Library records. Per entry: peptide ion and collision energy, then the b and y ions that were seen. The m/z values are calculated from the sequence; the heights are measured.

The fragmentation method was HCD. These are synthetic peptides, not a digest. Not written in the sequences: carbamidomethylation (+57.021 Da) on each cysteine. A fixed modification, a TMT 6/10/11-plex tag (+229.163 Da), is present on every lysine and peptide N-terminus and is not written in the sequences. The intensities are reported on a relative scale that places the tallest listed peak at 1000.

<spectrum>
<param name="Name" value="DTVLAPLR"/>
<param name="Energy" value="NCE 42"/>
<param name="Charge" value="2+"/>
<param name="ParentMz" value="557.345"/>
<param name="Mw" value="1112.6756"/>
<x>175.119 288.203 345.197 385.256 446.245 456.293 545.313 569.377 658.397 668.445 729.434 769.493 826.487</x>
<y>1000 30 430 210 360 120 860 160 920 120 770 590 50</y>
<annotation>"y1" "y2" "b1" "y3" "b2" "y4" "b3" "y5" "b4" "y6" "b5" "y7" "b6"</annotation>
</spectrum>

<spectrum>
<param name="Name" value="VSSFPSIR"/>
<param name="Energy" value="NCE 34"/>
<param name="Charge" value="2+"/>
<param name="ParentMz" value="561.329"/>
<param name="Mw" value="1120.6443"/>
<x>175.119 288.203 329.239 375.235 416.271 472.288 503.303 619.356 650.371 706.388 747.424 793.420 834.456 947.540</x>
<y>1000 80 400 10 150 150 340 70 780 70 20 470 350 120</y>
<annotation>"y1" "y2" "b1" "y3" "b2" "y4" "b3" "y5" "b4" "y6" "b5" "y7" "b6" "b7"</annotation>
</spectrum>

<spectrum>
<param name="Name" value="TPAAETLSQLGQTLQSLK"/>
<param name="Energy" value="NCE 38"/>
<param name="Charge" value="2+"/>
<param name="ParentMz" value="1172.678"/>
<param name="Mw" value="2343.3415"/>
<x>331.218 376.276 489.360 499.308 570.345 576.392 699.387 704.450 800.435 817.534 913.519 918.582 1000.551 1007.573 1046.641 1103.662 1128.610 1216.746 1241.694 1298.715 1344.805 1426.774 1431.837 1544.921 1640.906 1645.969</x>
<y>1000 810 270 260 240 530 370 340 260 220 210 250 140 30 90 400 180 190 110 60 60 50 140 40 20 40</y>
<annotation>"b1" "y1" "y2" "b3" "b4" "y3" "b5" "y4" "b6" "y5" "b7" "y6" "b8" "y17++" "y7" "y8" "b9" "y9" "b10" "b11" "y10" "b12" "y11" "y12" "b14" "y13"</annotation>
</spectrum>

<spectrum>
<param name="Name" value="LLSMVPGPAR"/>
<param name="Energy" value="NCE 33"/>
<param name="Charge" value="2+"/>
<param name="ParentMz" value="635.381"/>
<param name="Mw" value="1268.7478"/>
<x>175.119 343.209 343.254 400.230 456.338 497.283 543.370 596.352 674.411 727.392 773.479 814.424 927.508 1095.643</x>
<y>470 50 820 30 440 530 200 160 530 150 1000 420 660 60</y>
<annotation>"y1" "y3" "b1" "y4" "b2" "y5" "b3" "y6" "b4" "y7" "b5" "y8" "y9" "b9"</annotation>
</spectrum>

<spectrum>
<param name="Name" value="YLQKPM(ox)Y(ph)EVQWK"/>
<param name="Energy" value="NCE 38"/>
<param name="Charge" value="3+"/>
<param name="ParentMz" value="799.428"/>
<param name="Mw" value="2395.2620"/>
<x>376.276 393.234 496.321 506.318 544.847 562.355 618.365 634.376 690.414 703.325 739.880 789.482 804.401 853.935 881.954 917.964 918.525 991.634 1002.525 1161.554 1405.642</x>
<y>800 670 1000 350 40 590 50 340 330 30 10 180 50 30 20 30 80 120 20 30 20</y>
<annotation>"y1" "b1" "b4++" "b2" "b5++" "y2" "b6++" "b3" "y3" "y8++" "b7++" "y4" "b8++" "b9++" "y9++" "b10++" "y5" "b4" "y11++" "y6" "y8"</annotation>
</spectrum>